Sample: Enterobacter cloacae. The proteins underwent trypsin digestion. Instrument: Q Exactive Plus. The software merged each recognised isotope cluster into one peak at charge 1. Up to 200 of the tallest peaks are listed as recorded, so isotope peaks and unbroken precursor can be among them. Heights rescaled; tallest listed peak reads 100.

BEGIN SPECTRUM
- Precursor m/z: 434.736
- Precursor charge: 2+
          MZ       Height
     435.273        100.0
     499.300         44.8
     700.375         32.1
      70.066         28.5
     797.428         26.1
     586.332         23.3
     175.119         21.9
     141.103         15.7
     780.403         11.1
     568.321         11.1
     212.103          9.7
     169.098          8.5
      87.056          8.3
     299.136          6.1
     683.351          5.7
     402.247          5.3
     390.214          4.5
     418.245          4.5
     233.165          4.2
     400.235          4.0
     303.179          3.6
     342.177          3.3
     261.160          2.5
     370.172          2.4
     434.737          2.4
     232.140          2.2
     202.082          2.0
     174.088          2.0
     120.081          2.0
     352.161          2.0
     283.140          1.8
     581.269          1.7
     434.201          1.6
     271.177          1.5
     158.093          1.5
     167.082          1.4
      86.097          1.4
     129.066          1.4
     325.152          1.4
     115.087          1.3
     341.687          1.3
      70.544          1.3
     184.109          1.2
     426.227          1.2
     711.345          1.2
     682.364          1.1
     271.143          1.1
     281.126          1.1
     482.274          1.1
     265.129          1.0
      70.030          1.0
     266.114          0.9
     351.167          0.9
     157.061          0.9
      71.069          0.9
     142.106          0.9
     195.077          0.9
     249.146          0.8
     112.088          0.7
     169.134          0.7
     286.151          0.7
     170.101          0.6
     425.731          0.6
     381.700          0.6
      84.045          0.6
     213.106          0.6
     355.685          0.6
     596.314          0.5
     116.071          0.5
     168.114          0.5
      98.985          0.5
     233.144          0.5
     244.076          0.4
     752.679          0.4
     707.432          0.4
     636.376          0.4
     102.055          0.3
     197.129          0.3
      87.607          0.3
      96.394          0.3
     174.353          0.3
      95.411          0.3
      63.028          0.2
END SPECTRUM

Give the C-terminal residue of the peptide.
Residue: arginine (R).

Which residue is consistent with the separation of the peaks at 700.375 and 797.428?
The distance between the peaks is 97.053, which fits the residue mass of proline (P), 97.053.

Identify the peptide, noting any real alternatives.
APNSPVAGR (very high)

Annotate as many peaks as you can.
Imm-P 70.066 | Imm-P M+1 71.069 | Imm-N 87.056 | Imm-R-NH3 112.088 | int AG 129.066 | a2+ 141.103 | a2+ M+1 142.106 | y1-NH3+ 158.093 | b2+ 169.098 | int PV-CO 169.134 | b2+ M+1 170.101 | int NS-CO 174.088 | y1+ 175.119 | int PN-CO 184.109 | int PV 197.129 | int NS 202.082 | int PN 212.103 | int PN M+1 213.106 | y2+ 232.140 | y2+ M+1 233.144 | b3-H2O+ 265.129 | b3-NH3+ 266.114 | int PNS-H2O 281.126 | b3+ 283.140 | y3-NH3+ 286.151 | int PNS 299.136 | y3+ 303.179 | y7-H2O++ 341.687 | y7-NH3++ 342.177 | b4-H2O+ 352.161 | b4+ 370.172 | y8-H2O++ 390.214 | y4+ 402.247 | parent-H2O++ 425.731 | parent-NH3++ 426.227 | parent++ 434.737 | y5-NH3+ 482.274 | y5+ 499.300 | y6-H2O+ 568.321 | y6+ 586.332 | y7-H2O+ 682.364 | y7-NH3+ 683.351 | y7+ 700.375 | y8-NH3+ 780.403 | y8+ 797.428

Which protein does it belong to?
Phosphate acetyltransferase (DN595_02365, A0AB37VNK8), residues 639 to 647; number of other genes with the same peptide: 8.

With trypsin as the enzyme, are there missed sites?
No.